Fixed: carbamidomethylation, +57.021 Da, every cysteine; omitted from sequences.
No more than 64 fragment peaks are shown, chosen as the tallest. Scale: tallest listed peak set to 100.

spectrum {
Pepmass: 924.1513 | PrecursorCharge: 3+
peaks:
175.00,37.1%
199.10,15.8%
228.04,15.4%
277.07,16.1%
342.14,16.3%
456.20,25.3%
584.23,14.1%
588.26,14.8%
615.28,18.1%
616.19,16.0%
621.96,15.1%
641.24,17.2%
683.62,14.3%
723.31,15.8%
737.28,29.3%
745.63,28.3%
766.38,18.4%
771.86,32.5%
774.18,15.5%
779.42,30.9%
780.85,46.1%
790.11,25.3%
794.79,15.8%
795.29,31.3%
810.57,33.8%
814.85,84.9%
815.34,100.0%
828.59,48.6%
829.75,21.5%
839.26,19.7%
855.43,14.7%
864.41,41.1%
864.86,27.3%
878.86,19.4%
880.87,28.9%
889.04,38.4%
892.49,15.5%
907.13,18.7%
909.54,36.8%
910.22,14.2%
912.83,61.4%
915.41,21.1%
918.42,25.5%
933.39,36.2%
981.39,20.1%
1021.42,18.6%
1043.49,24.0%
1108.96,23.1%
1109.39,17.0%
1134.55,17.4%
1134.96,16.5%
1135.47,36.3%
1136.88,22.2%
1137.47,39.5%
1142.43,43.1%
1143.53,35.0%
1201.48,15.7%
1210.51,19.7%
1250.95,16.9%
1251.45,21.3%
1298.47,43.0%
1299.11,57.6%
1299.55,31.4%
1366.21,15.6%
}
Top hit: LRVEGPATVTADRFDVPSEVEVIDR (0.99)
Modifications: none; Theoretical neutral mass: 2769.4297 Da; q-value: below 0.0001; Protein match: DNA-directed RNA polymerase subunit alpha (rpoA, Q110D1); Taxon: Trichodesmium erythraeum; Neutral mass: 2769.432 Da; Order not shown by the fragments: L1-R2, P6-A7, T8-D12, R13-D15, S18-E19, V20-E21, V22-D24
Fragment matches:
- y1, 175.00
- y18³⁺ or b13²⁺, 683.62
- b7, 723.31
- y13²⁺, 780.85
- b15²⁺, 815.34
- b16-H2O²⁺, 855.43
- b16²⁺, 864.41
- b17²⁺, 912.83
- parent-H2O³⁺, 918.42
- b19²⁺, 1021.42
- y9, 1043.49
- y20²⁺, 1108.96
- b21²⁺, 1135.47
- y21²⁺, 1137.47
- y10, 1142.43
- y10 iso1, 1143.53
- y22²⁺, 1201.48
- b12, 1210.51
- y23²⁺, 1251.45
- b24²⁺, 1299.11

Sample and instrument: The sample analysed here came from Trichodesmium erythraeum IMS101. Recorded for this sample: strain: IMS101. Enzyme used for proteolysis: trypsin. Which instrument? Orbitrap Fusion. Expect fragment mass errors of up to 0.5 m/z.